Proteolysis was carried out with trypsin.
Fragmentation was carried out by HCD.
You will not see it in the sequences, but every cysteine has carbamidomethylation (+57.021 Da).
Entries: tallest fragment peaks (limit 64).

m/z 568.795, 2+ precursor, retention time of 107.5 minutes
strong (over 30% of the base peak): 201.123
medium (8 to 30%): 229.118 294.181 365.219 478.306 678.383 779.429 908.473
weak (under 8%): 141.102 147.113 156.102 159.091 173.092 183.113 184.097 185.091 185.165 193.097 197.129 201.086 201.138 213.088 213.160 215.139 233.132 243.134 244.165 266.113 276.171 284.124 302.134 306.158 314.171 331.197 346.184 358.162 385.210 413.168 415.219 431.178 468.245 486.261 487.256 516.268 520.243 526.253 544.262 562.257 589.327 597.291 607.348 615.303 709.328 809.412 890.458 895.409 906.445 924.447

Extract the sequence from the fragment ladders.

Taking the precursor at m/z 568.795 with its charge of 2+, we get a neutral mass of 1135.575 Da.

y series, C-terminal end first, starting from the mass of water plus a proton (19.018):
y1 147.113: +128.095 = K
y2 294.181: +147.068 = F
y3 365.219: +71.038 = A
y4 478.306: +113.087 = L/I
y5 607.348: +129.042 = E
y6 678.383: +71.035 = A
y7 779.429: +101.046 = T
y8 908.473: +129.044 = E
The whole peptide (MH+) lies 228.11 above the last y ion, matching tentatively D + L/I, or E + V, or M + P, order unknown

b ladder as read from the N-terminus, with a proton (1.007) as the base:
b2 229.118: +228.111 = tentatively D + L/I, or E + V, or M + P, order unknown
b3 358.162: +129.044 = E

Combined: [gap 228.111]ETAELAFK. These steps give only the mass of each gap. Leu and Ile weigh the same, so both are written L.

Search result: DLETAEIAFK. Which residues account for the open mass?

- DL: calculated 228.111, observed 228.111
Total: 1135.576 Da calculated, 1135.575 Da from the precursor.

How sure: 0.99
Ions assigned:
m/z 147.113: y1
m/z 173.092: internal-TA
m/z 201.086: internal-AE
m/z 201.123: a2
m/z 215.139: internal-LE-CO
m/z 229.118: b2
m/z 243.134: internal-LE
m/z 276.171: y2-H2O
m/z 284.124: internal-ETA-H2O
m/z 294.181: y2
m/z 302.134: internal-ETA
m/z 314.171: internal-AEI
m/z 358.162: b3
m/z 365.219: y3
m/z 385.210: internal-AEIA
m/z 415.219: internal-LETA
m/z 431.178: internal-ETAE
m/z 478.306: y4
m/z 607.348: y5
m/z 678.383: y6
m/z 779.429: y7
m/z 890.458: y8-H2O
m/z 908.473: y8